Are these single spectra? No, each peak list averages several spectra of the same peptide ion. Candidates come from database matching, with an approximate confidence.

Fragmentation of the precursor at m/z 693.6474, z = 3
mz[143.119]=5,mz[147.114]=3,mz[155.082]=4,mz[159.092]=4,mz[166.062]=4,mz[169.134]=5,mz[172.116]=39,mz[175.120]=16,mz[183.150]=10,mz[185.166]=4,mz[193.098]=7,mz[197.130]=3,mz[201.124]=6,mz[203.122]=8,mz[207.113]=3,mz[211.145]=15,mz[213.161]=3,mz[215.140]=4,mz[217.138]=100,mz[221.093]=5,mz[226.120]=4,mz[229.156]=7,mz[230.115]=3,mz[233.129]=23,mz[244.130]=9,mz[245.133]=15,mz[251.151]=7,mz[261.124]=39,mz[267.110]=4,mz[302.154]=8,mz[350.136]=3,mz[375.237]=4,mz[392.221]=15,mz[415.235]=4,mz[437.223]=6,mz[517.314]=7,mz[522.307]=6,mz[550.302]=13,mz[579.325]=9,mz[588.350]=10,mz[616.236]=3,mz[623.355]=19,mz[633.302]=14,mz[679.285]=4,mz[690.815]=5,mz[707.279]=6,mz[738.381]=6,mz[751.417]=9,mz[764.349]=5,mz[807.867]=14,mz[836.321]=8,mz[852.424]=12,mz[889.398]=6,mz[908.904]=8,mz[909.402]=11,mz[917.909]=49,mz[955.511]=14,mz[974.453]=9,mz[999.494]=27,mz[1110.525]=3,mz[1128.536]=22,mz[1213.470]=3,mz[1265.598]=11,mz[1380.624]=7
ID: MIGYSFDHEFNDTFTVR
Estimated probability: 0.99
Modified residues: none
Calculated monoisotopic mass: 2077.9204 Da
Bonds covered: 15 of 16
Fragment matches:
  217.14 a2
  917.91 y15++
  999.49 y8
  1128.54 y9
  623.36 y5
  175.12 y1
  245.13 b2
  633.30 y10++
  807.87 y13++
  852.42 y7
  1265.60 y10
  909.40 y15-NH3++
  974.45 y16++
  908.90 y15-H2O++
  302.15 b3
  1380.62 y11
  193.10 int(GY-CO)
  522.31 y4
  738.38 y6
  201.12 int(TV)
  889.40 y14++
  764.35 y12++
  690.82 y11++
  221.09 int(GY)
  375.24 y3
  267.11 int(HE)
  1110.53 y9-H2O
  350.14 int(SFD)

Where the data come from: Sample origin: Escherichia coli. Frag. method: HCD.